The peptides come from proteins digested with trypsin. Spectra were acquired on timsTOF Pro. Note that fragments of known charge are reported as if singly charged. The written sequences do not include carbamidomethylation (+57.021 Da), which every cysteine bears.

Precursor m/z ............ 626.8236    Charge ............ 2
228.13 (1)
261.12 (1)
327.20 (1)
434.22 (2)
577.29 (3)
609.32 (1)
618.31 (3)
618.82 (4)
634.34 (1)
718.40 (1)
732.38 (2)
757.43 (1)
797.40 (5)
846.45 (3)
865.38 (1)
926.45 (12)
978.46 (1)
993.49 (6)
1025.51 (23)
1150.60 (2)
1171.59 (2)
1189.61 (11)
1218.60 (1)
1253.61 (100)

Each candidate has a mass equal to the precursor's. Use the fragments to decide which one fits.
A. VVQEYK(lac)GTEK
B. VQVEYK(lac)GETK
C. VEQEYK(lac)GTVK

B, i.e. VQVEYK(lac)GETK.

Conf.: 0.90
Assigned peaks:
y4	434.22
y5	634.34
y6	797.40
y7	926.45
y8	1025.51
y9²⁺	577.29
b2	228.13
b3	327.20
precursor-NH3²⁺	618.31